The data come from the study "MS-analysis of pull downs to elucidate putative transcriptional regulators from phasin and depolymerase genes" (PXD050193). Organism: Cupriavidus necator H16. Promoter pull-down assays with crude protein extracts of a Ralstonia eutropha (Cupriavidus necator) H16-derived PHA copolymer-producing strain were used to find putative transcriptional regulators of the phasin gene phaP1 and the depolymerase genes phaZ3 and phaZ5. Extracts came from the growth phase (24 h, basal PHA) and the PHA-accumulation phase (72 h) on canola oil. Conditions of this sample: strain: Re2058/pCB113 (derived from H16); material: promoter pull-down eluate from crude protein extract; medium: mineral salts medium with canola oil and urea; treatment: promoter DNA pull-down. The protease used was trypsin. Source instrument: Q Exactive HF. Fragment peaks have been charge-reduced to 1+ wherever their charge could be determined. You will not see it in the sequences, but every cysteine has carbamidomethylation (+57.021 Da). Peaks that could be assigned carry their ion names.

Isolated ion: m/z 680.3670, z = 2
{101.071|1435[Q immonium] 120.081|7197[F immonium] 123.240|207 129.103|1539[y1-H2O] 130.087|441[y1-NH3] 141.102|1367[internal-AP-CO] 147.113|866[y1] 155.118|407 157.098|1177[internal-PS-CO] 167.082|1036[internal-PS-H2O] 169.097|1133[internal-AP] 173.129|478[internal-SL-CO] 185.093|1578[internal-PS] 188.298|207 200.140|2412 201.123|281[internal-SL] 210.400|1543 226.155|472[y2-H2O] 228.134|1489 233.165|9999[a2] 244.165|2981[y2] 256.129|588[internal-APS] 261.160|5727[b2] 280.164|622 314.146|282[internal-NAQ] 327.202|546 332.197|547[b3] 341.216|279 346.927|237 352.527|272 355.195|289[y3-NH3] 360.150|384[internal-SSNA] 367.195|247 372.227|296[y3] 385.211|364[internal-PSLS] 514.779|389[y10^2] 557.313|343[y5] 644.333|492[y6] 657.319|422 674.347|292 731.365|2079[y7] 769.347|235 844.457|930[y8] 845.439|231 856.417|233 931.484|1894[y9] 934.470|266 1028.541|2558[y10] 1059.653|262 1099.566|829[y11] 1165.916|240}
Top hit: FIAPSLSSNAQPK
Probability correct: 0.99
Modified residues: none; Molecular formula: C61H98N16O19; Precursor mass error: +0.0 ppm; Cleavages seen: 10 of 12; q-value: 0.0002; Measured neutral mass: 1358.719 Da; Residues the ladder does not order: F1-I2, N9-A10